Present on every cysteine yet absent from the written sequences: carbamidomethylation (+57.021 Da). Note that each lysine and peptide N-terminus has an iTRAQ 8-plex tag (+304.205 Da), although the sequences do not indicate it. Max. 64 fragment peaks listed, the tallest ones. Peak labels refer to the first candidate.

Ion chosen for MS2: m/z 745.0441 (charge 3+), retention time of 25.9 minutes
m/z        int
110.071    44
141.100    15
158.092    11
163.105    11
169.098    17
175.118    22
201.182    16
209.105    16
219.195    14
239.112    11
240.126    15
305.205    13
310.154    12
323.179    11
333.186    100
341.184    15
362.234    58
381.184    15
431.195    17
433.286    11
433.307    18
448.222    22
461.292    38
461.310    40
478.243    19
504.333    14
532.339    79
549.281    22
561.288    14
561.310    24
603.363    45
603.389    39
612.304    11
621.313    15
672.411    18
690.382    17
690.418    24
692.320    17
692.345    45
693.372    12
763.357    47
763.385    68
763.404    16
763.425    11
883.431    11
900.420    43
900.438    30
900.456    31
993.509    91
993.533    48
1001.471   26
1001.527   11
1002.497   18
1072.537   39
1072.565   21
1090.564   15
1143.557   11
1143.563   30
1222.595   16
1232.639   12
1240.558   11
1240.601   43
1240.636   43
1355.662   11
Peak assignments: y1 +R at 175.118, y3 +SA at 333.186, y4 +D at 448.222, y6 +ML at 692.345, y7 +A at 763.385, y8 +H at 900.438, y9 +T at 1001.471, y10 +A at 1072.537, y11 +A at 1143.557, y12 +P at 1240.601, y13 +D at 1355.662, b1 +G at 362.234, b2 +V at 461.310, b3 +A at 532.339, b4 +A at 603.389, b5 +S at 690.418, b8 +TSD at 993.509, b9 +P at 1090.564, b11 +AA at 1232.639, y1-17 at 158.092, y4-17 at 431.195, y12-18 at 1222.595, y12-17(2+) at 612.304, y15-18(2+) at 763.357, b5-18 at 672.411, b9-18 at 1072.565, a2 at 433.307, internal PA at 169.098, internal HA at 209.105, internal TH at 239.112, internal PAAT at 341.184, internal PAATH at 478.243, internal PAATHA at 549.281, immonium H at 110.071
Matches:
* GVAASTSDPAATHAMLDSAR - high, 99%
Modified residues: only the fixed ones | Elemental formula: C85[13C]7H153N28[15N]O33S | Theoretical neutral mass: 2232.1111 Da | Precursor mass error: -0.3 ppm | Matched intensity: 64% | Taxon: Felis catus | Neutral mass: 2232.110 Da | Order not shown by the fragments: T6-S7, M15-L16, S18-A19

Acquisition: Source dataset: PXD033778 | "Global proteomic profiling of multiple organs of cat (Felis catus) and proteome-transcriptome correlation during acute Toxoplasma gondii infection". Material from Felis catus was analysed. The sample: time: 7 days post-infection. Digestion: trypsin. Spectra from TripleTOF 5600.